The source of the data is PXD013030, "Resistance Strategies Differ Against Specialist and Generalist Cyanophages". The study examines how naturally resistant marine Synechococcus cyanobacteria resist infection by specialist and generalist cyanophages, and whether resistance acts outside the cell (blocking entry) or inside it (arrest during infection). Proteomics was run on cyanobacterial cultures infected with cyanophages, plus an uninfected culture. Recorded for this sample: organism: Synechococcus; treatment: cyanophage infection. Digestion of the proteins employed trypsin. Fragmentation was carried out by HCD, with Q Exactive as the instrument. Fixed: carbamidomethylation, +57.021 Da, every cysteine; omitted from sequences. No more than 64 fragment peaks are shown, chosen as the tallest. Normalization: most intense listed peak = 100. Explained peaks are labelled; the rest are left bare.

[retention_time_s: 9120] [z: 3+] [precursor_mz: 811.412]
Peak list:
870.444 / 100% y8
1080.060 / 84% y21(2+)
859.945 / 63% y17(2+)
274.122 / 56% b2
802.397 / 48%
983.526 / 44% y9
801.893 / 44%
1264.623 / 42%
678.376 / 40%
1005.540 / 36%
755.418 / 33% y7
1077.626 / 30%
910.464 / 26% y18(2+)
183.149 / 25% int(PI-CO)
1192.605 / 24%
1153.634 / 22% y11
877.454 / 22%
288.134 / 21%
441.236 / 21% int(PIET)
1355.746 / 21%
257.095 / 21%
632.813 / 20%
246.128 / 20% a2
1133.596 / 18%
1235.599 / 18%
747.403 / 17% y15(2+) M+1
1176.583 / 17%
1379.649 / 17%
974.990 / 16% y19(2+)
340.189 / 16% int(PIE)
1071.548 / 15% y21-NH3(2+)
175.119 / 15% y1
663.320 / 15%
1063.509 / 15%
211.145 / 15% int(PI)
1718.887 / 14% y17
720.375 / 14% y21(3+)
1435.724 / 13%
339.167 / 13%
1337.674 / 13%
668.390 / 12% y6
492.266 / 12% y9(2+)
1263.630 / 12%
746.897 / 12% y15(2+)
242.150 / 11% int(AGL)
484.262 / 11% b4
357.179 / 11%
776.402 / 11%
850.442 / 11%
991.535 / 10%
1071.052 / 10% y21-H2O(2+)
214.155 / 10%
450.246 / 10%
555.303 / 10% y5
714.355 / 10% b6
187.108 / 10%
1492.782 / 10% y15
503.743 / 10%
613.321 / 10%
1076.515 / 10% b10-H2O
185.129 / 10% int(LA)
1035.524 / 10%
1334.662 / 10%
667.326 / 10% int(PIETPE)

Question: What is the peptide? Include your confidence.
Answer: LCPIETPEGPNAGLIN(+0.98)SLATHAR
Posterior probability: 0.99